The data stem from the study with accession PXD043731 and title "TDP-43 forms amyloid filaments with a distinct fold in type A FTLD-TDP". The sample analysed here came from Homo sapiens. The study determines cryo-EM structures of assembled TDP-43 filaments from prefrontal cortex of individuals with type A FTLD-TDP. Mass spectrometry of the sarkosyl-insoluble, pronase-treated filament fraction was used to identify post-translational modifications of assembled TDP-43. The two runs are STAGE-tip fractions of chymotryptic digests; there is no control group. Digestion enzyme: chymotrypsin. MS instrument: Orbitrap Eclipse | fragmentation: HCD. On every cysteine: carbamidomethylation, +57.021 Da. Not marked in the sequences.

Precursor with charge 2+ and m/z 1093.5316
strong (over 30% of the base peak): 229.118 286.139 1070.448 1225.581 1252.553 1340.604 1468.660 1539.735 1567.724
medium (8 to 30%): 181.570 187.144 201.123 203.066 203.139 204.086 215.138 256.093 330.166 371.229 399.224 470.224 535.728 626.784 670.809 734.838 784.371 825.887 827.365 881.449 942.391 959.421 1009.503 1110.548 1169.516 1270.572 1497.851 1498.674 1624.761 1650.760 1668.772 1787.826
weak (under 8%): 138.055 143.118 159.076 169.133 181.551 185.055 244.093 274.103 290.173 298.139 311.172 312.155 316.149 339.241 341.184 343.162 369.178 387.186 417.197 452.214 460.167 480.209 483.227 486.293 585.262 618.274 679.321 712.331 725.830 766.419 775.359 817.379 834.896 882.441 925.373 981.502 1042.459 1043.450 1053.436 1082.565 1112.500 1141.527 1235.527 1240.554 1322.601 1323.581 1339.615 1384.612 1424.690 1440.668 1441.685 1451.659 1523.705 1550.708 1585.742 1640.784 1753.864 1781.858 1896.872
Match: DLGLPNRDQTDDQVTIDSAL
P(correct): 99%
Also possible: nothing close
Chemical formula: C90H148N26O37
Share of listed intensity explained: 66%
Bond coverage: 15 of 19
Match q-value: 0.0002
Protein: Isocitrate dehydrogenase [NADP], mitochondrial (IDH2, P48735)
Location: 83-102
Protein's organism: Homo sapiens
Measured neutral mass: 2185.049 Da
Peak annotations: b3 = 286.139, b12 = 1340.604, a14 = 1539.735, b13 = 1468.660, b14 = 1567.724, b11 = 1225.581, b2 = 229.118, a2 = 201.123, int TI-CO = 187.144, b9 = 1009.503, b4 = 399.224, y16 = 1787.826, a4 = 371.229, int DSA-H2O = 256.093, b10 = 1110.548, int TID = 330.166, b15-H2O = 1650.760, b15 = 1668.772, b13(2+) = 734.838, int TI = 215.138, b8 = 881.449, b14(2+) = 784.371, y2 = 203.139, int DS = 203.066, b15-H2O(2+) = 825.887, b12(2+) = 670.809, a15 = 1640.784, int PNRDQT = 712.331, int DQ = 244.093, b16 = 1781.858, int IDS = 316.149, b14-NH3 = 1550.708, b12-H2O = 1322.601, b15(2+) = 834.896, int SA = 159.076, b7 = 766.419, b13-NH3 = 1451.659, b12-NH3 = 1323.581, b13-H2O(2+) = 725.830, int IDS-H2O = 298.139, a16 = 1753.864, int DS-H2O = 185.055, y4-H2O = 387.186, b16-H2O(2+) = 882.441, int DSA = 274.103, b17 = 1896.872, int TID-H2O = 312.155, int PNRD = 483.227, a13 = 1440.668, int DQTD = 460.167, int TIDS = 417.197, int DQV = 343.162, y3 = 290.173, b14-H2O(2+) = 775.359